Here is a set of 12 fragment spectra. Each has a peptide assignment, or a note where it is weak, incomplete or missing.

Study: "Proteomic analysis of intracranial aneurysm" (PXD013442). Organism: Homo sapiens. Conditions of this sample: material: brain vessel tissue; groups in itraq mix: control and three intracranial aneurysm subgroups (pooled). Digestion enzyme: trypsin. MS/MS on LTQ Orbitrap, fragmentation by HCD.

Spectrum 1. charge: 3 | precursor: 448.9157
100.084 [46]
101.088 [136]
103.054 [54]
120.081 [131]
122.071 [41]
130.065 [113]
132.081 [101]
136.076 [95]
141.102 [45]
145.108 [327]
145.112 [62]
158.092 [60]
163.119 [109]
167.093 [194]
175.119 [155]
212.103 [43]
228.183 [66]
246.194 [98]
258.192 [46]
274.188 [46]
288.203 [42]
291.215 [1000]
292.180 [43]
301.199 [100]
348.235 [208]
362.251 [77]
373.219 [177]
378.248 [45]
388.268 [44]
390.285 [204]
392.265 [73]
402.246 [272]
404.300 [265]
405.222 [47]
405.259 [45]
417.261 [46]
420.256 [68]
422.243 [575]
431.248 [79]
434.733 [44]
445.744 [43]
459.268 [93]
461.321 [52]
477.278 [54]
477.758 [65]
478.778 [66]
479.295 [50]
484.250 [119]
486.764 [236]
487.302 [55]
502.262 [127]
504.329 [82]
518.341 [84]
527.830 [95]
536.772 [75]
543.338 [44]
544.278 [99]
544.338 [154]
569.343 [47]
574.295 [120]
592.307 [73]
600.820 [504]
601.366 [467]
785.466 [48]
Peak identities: 291.215 -> y1 +K[iTRAQ4plex] | 348.235 -> y2 +G | 477.278 -> y3 +E | 592.307 -> y4 +D | 431.248 -> y6++ +LR | 486.764 -> y7++ +E[Dehydrated] | 544.278 -> y8++ +D | 258.192 -> b1 +[iTRAQ4plex]-L | 373.219 -> b2 +D | 484.250 -> b3 +E[Dehydrated] | 434.733 -> b6++ +LRD | 274.188 -> y1-NH3 | 459.268 -> y3-H2O | 574.295 -> y4-H2O | 422.243 -> y6-H2O++ | 477.758 -> y7-H2O++ | 145.108 -> whole tag
Call: [iTRAQ4plex]-LDE[Dehydrated]LRDEGK[iTRAQ4plex] (possible); alternatively [iTRAQ4plex]-LDELRD[Dehydrated]EGK[iTRAQ4plex] (possible)
The peaks do not settle the modification site.

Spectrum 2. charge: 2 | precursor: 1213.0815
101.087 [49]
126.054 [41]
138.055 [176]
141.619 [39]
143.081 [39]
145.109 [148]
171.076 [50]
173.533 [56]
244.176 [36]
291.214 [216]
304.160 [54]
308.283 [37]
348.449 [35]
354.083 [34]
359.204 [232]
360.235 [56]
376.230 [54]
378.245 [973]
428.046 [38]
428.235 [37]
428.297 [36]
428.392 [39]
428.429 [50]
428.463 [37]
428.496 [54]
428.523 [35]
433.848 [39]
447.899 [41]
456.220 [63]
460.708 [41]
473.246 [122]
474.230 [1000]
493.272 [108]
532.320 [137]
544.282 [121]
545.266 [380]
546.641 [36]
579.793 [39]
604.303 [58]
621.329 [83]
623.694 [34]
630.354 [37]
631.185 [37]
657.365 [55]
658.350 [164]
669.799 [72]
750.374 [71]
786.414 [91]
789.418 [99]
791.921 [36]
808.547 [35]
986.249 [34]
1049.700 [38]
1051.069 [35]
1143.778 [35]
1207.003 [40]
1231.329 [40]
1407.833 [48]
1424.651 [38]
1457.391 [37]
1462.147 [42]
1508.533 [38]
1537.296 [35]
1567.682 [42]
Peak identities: 291.214 -> y1 +K[iTRAQ4plex] | 378.245 -> y2 +S | 493.272 -> y3 +D | 621.329 -> y4 +Q | 750.374 -> y5 +E | 244.176 -> b1 +[iTRAQ4plex]-V | 359.204 -> b2 +D | 474.230 -> b3 +N[Deamidated] | 545.266 -> b4 +A | 658.350 -> b5 +L | 786.414 -> b6 +Q | 360.235 -> y2-H2O | 604.303 -> y4-NH3 | 456.220 -> b3-H2O | 630.354 -> a5 | 145.109 -> whole tag
Call: [iTRAQ4plex]-VDN[Deamidated]ALQSGNSQESVTEQDSK[iTRAQ4plex] (probable)
Modifications: an iTRAQ 4-plex tag on the N-terminus, deamidation on N3 and an iTRAQ 4-plex tag on K20; Backbone bonds with an ion: 11 of 19; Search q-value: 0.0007

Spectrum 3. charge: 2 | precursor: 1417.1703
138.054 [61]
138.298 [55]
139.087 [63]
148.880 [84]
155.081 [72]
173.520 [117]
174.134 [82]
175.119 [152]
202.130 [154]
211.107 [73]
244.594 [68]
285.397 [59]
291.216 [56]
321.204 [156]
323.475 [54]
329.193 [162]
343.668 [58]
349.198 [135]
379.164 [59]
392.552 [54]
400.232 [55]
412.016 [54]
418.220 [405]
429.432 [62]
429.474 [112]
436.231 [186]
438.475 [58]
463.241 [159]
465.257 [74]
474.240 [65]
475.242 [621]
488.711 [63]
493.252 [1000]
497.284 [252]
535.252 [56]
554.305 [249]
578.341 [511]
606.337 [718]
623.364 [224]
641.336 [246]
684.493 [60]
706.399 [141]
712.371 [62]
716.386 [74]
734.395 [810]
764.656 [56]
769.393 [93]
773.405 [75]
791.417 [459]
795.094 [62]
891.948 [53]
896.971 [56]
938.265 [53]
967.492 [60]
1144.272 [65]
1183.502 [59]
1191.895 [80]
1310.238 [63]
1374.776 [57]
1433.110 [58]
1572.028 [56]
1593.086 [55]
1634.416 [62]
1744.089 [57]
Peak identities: 175.119 -> y1 +R | 329.193 -> y3 +GP | 400.232 -> y4 +A | 497.284 -> y5 +P | 554.305 -> y6 +G | 641.336 -> y7 +S | 712.371 -> y8 +A | 769.393 -> y9 +G | 202.130 -> b1 +[iTRAQ4plex]-G | 349.198 -> b2 +F | 436.231 -> b3 +S | 493.252 -> b4 +G | 606.337 -> b5 +L | 734.395 -> b6 +Q | 791.417 -> b7 +G | 418.220 -> b3-H2O | 475.242 -> b4-H2O | 716.386 -> b6-H2O | 773.405 -> b7-H2O | 174.134 -> a1 | 321.204 -> a2 | 465.257 -> a4 | 578.341 -> a5 | 706.399 -> a6 | 155.081 -> int(GP) | 211.107 -> int(PP[Oxidation]) | 535.252 -> int(PP[Oxidation]GPP[Oxidation]G)
Call: [iTRAQ4plex]-GFSGLQGPP[Oxidation]GPP[Oxidation]GSPGEQGPSGASGPAGPR (unlikely); alternatively [iTRAQ4plex]-GFSGLQGPP[Oxidation]GPPGSP[Oxidation]GEQGPSGASGPAGPR (unlikely); alternatively [iTRAQ4plex]-GFSGLQGPPGPP[Oxidation]GSP[Oxidation]GEQGPSGASGPAGPR (unlikely)
The peaks do not settle the modification site.

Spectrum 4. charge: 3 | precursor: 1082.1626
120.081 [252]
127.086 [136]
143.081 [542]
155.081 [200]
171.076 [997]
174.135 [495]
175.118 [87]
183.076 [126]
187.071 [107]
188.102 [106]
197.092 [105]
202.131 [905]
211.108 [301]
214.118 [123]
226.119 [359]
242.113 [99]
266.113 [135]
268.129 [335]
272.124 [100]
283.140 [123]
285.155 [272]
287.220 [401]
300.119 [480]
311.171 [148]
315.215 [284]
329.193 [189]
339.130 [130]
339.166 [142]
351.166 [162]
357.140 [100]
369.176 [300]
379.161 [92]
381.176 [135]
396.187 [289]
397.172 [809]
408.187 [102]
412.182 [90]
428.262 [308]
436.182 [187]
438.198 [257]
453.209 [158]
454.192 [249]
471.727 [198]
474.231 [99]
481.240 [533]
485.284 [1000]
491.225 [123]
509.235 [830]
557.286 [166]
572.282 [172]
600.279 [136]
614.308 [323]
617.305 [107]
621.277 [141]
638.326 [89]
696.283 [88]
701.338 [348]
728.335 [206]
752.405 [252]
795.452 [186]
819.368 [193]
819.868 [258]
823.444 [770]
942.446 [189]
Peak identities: 175.118 -> y1 +R | 329.193 -> y3 +GP | 557.286 -> y5 +PM | 614.308 -> y6 +G | 701.338 -> y7 +S | 942.446 -> y10 +P[Oxidation]GA | 471.727 -> y10++ | 621.277 -> y13++ +P[Oxidation]GE | 819.368 -> y17++ | 202.131 -> b1 +[iTRAQ4plex]-G | 315.215 -> b2 +L | 428.262 -> b3 +P[Oxidation] | 485.284 -> b4 +G | 752.405 -> b7 +PP[Oxidation]G | 823.444 -> b8 +A | 174.135 -> a1 | 287.220 -> a2 | 795.452 -> a8 | 242.113 -> int(P[Oxidation]GA) | 268.129 -> int(P[Oxidation]GP) | 283.140 -> int(GPQ) | 300.119 -> int(P[Oxidation]GE) | 339.166 -> int(PP[Oxidation]GA) | 357.140 -> int(GEP[Oxidation]G) | 381.176 -> int(P[Oxidation]GPP[Oxidation]) | 396.187 -> int(P[Oxidation]GPQ) | 397.172 -> int(PP[Oxidation]GE) | 412.182 -> int(P[Oxidation]GAP[Oxidation]G) | 438.198 -> int(P[Oxidation]GPP[Oxidation]G) | 453.209 -> int(P[Oxidation]GPQG) | 509.235 -> int(P[Oxidation]GPP[Oxidation]GA) | 600.279 -> int(P[Oxidation]GPQGF) | 120.081 -> immonium F | 819.868 -> y17++ isotope
Call: [iTRAQ4plex]-GLP[Oxidation]GPP[Oxidation]GAP[Oxidation]GPQGFQGPP[Oxidation]GEP[Oxidation]GEP[Oxidation]GASGPMGPR (unlikely)

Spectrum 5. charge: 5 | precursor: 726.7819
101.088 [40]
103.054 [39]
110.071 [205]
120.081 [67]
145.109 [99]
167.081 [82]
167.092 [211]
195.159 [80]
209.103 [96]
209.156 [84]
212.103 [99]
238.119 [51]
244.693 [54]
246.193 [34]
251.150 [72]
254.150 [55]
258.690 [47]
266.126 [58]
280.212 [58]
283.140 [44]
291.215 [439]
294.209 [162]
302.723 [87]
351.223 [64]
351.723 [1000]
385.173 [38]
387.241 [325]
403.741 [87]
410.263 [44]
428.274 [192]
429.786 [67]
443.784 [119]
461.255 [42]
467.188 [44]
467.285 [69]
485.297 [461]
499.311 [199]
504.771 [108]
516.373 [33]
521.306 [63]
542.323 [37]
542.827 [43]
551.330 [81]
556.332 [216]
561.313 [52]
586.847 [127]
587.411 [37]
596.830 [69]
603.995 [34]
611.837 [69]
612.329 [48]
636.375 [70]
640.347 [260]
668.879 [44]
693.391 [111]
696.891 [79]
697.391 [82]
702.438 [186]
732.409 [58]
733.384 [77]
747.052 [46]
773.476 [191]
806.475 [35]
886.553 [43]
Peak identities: 291.215 -> y1 +K[iTRAQ4plex] | 428.274 -> y2 +H | 499.311 -> y3 +A | 693.391 -> y4 +H[Carbamidomethyl] | 806.475 -> y5 +L | 403.741 -> y5++ | 461.255 -> y6++ +D | 504.771 -> y7++ +S | 561.313 -> y8++ +L | 596.830 -> y9++ +A | 640.347 -> y10++ +S | 696.891 -> y11++ +L | 732.409 -> y12++ +A | 209.156 -> b1++ +[iTRAQ4plex]-K[iTRAQ4plex] | 516.373 -> b2 +V | 258.690 -> b2++ | 587.411 -> b3 +A | 294.209 -> b3++ | 702.438 -> b4 +D | 351.723 -> b4++ | 773.476 -> b5 +A | 387.241 -> b5++ | 886.553 -> b6 +L | 443.784 -> b6++ | 551.330 -> b8++ +TN | 586.847 -> b9++ +A | 636.375 -> b10++ +V | 410.263 -> y2-H2O | 485.297 -> b7-H2O++ | 542.323 -> b8-H2O++ | 209.103 -> int(AH) | 212.103 -> int(PN) | 266.126 -> int(H[Carbamidomethyl]A) | 283.140 -> int(PNA) | 467.188 -> int(HVDD) | 110.071 -> immonium H | 145.109 -> whole tag | 542.827 -> b8-H2O++ isotope | 697.391 -> y11++ isotope
Call: [iTRAQ4plex]-K[iTRAQ4plex]VADALTNAVAHVDDM[Oxidation]PNALSALSDLH[Carbamidomethyl]AHK[iTRAQ4plex] (possible); alternatively [iTRAQ4plex]-K[iTRAQ4plex]VADALTNAVAHVDDM[Oxidation]PNALSALSDLHAH[Carbamidomethyl]K[iTRAQ4plex] (unlikely); alternatively [iTRAQ4plex]-K[iTRAQ4plex]VADALTNAVAHVDDMP[Oxidation]NALSALSDLHAH[Carbamidomethyl]K[iTRAQ4plex] (unlikely)
The peaks do not settle the modification site.

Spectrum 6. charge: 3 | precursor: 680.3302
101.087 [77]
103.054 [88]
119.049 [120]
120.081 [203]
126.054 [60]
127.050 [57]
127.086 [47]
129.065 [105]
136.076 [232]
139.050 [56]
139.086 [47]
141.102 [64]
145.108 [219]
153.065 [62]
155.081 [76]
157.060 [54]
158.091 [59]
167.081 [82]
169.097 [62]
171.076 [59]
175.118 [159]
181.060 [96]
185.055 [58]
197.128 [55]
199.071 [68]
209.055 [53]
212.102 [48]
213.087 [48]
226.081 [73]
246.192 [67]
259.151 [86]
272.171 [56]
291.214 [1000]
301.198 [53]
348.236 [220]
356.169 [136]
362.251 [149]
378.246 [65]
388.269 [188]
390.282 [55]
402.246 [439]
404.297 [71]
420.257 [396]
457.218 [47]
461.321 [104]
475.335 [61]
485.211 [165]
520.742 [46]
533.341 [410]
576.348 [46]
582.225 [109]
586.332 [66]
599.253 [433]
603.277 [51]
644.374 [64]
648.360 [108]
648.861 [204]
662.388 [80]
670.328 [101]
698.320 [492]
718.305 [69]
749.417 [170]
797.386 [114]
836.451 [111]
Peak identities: 291.214 -> y1 +K[iTRAQ4plex] | 420.257 -> y2 +E | 533.341 -> y3 +L | 662.388 -> y4 +E | 749.417 -> y5 +S | 836.451 -> y6 +S | 356.169 -> b2 +[iTRAQ4plex]-D[Dehydrated]N | 485.211 -> b3 +E | 599.253 -> b4 +N | 698.320 -> b5 +V | 797.386 -> b6 +V | 402.246 -> y2-H2O | 644.374 -> y4-H2O | 582.225 -> b4-NH3 | 457.218 -> a3 | 670.328 -> a5 | 136.076 -> immonium Y | 145.108 -> whole tag
Call: [iTRAQ4plex]-D[Dehydrated]NENVVNEYSSELEK[iTRAQ4plex] (probable)
Modifications: an iTRAQ 4-plex tag on the N-terminus, dehydration on D1 and an iTRAQ 4-plex tag on K15; Backbone bonds with an ion: 11 of 14; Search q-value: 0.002

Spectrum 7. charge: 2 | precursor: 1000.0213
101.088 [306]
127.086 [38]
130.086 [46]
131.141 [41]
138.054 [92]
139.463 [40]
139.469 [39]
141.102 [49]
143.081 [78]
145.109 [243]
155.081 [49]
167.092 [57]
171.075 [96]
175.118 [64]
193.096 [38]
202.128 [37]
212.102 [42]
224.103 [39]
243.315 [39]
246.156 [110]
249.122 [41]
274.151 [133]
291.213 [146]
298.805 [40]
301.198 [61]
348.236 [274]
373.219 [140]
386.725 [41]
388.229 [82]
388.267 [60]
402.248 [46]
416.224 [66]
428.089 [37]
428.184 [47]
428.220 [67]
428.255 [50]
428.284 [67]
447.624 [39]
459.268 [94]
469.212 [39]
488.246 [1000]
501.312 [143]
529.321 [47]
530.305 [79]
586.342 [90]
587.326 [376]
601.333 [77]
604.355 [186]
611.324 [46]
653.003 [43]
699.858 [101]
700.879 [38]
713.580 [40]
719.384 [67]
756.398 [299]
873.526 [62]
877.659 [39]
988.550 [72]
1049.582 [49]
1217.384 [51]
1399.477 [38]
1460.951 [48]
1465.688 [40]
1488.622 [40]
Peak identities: no assignments
Call: unknown

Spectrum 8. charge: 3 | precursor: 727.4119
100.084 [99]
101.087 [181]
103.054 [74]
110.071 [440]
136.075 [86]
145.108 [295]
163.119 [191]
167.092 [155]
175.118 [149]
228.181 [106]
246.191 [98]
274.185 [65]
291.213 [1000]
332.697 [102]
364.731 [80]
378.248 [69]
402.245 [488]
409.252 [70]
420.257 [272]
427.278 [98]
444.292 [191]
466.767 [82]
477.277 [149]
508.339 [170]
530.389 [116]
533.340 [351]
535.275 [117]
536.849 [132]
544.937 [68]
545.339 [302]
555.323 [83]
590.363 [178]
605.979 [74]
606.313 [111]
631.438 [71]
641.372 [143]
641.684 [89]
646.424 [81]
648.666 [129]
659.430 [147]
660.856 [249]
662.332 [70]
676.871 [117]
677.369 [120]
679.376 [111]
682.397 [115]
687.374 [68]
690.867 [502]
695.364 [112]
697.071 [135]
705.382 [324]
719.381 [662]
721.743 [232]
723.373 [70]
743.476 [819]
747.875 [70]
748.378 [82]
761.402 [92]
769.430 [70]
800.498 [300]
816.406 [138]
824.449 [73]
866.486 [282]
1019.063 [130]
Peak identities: 291.213 -> y1 +K[iTRAQ4plex] | 420.257 -> y2 +E | 533.340 -> y3 +L | 646.424 -> y4 +L | 743.476 -> y5 +P | 508.339 -> y6++ +K[iTRAQ4plex] | 761.402 -> y9++ +C[Carbamidomethyl]C[Carbamidomethyl]E[Carbamidomethyl] | 641.684 -> y11+++ +K[iTRAQ4plex]E | 530.389 -> b2 +[iTRAQ4plex]-LK[iTRAQ4plex] | 659.430 -> b3 +E | 719.381 -> b7++ | 824.449 -> b9++ +PL | 274.185 -> y1-NH3 | 402.245 -> y2-H2O | 631.438 -> a3 | 721.743 -> p-NH3+++ | 145.108 -> whole tag
Call: [iTRAQ4plex]-LK[iTRAQ4plex]EC[Carbamidomethyl]C[Carbamidomethyl]E[Carbamidomethyl]K[iTRAQ4plex]PLLEK[iTRAQ4plex] (likely)

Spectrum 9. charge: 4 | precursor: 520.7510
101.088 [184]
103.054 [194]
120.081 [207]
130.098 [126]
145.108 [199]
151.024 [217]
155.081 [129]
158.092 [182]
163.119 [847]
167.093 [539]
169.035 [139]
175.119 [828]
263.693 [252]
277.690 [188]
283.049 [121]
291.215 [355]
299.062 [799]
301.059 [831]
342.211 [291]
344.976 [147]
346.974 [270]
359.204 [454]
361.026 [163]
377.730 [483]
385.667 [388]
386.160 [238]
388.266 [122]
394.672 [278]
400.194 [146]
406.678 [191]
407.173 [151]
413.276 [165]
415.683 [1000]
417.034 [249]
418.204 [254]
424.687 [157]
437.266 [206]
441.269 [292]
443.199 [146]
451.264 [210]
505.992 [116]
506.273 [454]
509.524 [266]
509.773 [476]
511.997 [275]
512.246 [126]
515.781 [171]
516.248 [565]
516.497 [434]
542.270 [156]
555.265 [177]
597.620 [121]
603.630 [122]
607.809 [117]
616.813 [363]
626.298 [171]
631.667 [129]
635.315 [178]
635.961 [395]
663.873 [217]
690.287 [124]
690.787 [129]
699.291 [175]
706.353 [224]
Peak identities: no assignments
Call: unidentified

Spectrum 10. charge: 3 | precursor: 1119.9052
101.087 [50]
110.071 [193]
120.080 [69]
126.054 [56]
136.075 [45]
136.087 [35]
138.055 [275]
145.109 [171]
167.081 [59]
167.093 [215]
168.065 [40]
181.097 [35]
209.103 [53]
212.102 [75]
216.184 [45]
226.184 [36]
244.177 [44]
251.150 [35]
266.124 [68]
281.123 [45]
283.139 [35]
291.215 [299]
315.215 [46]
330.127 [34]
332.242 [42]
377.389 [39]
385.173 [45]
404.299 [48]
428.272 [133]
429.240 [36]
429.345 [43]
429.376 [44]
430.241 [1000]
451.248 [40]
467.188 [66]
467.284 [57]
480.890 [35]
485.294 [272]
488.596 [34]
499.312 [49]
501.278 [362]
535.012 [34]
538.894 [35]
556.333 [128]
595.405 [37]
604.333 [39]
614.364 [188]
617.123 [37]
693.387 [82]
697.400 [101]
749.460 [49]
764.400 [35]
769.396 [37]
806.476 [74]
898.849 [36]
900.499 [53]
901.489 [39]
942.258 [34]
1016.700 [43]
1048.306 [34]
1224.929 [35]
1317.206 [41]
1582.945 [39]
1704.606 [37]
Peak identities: 291.215 -> y1 +K[iTRAQ4plex] | 485.294 -> y2 +H[Carbamidomethyl] | 556.333 -> y3 +A | 693.387 -> y4 +H | 806.476 -> y5 +L | 244.177 -> b1 +[iTRAQ4plex]-V | 315.215 -> b2 +A | 430.241 -> b3 +D | 501.278 -> b4 +A | 614.364 -> b5 +L | 900.499 -> b8 +TNA | 604.333 -> b11++ +VAH | 467.284 -> y2-H2O | 697.400 -> b6-H2O | 216.184 -> a1 | 209.103 -> int(AH) | 212.102 -> int(PN) | 251.150 -> int(LH) | 266.124 -> int(AH[Carbamidomethyl]) | 283.139 -> int(PNA) | 330.127 -> int(VDD) | 467.188 -> int(HVDD) | 110.071 -> immonium H | 145.109 -> whole tag
Call: [iTRAQ4plex]-VADALTNAVAHVDDM[Oxidation]PNALSALSDLHAH[Carbamidomethyl]K[iTRAQ4plex] (unlikely); alternatively [iTRAQ4plex]-VADALTNAVAHVDDMP[Oxidation]NALSALSDLHAH[Carbamidomethyl]K[iTRAQ4plex] (unlikely)
The peaks do not settle the modification site.

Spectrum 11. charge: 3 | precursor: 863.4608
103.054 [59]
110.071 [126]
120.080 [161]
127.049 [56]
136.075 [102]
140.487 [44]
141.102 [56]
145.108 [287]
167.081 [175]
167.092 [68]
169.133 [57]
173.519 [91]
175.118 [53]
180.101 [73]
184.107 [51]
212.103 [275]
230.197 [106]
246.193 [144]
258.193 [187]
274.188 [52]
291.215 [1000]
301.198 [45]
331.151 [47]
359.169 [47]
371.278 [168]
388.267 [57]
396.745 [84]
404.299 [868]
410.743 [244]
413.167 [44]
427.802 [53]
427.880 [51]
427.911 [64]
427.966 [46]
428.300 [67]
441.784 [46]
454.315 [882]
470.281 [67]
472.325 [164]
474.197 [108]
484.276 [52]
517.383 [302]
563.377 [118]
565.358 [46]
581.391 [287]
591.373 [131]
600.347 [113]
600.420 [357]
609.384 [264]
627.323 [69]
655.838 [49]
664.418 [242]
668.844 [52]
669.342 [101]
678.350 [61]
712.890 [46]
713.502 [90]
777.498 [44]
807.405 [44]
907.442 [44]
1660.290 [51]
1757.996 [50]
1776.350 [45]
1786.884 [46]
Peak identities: 291.215 -> y1 +K[iTRAQ4plex] | 404.299 -> y2 +I | 517.383 -> y3 +L | 664.418 -> y4 +M[Oxidation] | 777.498 -> y5 +I | 258.193 -> b1 +[iTRAQ4plex]-I | 371.278 -> b2 +I | 472.325 -> b3 +T | 609.384 -> b4 +H | 410.743 -> b6++ +PN | 484.276 -> b7++ +F | 627.323 -> b10++ +N[Deamidated]GN | 274.188 -> y1-NH3 | 600.420 -> y4-CH4SO | 713.502 -> y5-CH4SO | 454.315 -> b3-H2O | 591.373 -> b4-H2O | 668.844 -> b11-H2O++ | 230.197 -> a1 | 581.391 -> a4 | 184.107 -> int(PN-CO) | 212.103 -> int(PN) | 359.169 -> int(PNF) | 474.197 -> int(PNFN[Deamidated]) | 110.071 -> immonium H | 120.080 -> immonium F | 145.108 -> whole tag
Call: [iTRAQ4plex]-IITHPNFN[Deamidated]GNTLDNDIM[Oxidation]LIK[iTRAQ4plex] (likely); alternatively [iTRAQ4plex]-IITHPNFNGN[Deamidated]TLDNDIM[Oxidation]LIK[iTRAQ4plex] (unlikely)
The peaks do not settle the modification site.

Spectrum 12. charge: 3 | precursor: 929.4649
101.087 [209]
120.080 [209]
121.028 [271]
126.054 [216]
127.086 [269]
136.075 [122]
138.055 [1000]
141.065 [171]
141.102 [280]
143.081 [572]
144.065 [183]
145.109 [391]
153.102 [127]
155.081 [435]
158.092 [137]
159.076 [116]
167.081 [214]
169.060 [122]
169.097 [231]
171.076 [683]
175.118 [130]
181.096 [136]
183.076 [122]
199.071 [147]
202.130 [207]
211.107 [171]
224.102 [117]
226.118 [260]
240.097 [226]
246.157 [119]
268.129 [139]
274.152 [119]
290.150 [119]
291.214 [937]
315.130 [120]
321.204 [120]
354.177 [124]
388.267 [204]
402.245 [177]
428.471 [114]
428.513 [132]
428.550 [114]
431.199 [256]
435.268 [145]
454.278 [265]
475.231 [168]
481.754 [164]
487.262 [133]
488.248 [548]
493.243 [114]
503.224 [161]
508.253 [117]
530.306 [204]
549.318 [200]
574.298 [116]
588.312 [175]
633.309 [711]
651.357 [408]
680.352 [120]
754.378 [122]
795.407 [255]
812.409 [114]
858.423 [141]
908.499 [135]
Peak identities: 175.118 -> y1 +R | 651.357 -> y7 | 795.407 -> y9 +GS | 908.499 -> y10 +I | 202.130 -> b1 +[iTRAQ4plex]-G | 633.309 -> b5 | 858.423 -> b8 +PGA | 158.092 -> y1-NH3 | 481.754 -> y11-NH3++ | 574.298 -> y13-NH3++ | 321.204 -> a2 | 120.080 -> immonium F | 145.109 -> whole tag
Call: [iTRAQ4plex]-GFP[Oxidation]GNPGAPGSP[Oxidation]GPAGQQGAIGSPGPAGPR (unlikely); alternatively [iTRAQ4plex]-GFP[Oxidation]GNPGAP[Oxidation]GSPGPAGQQGAIGSPGPAGPR (unlikely)
The peaks do not settle the modification site.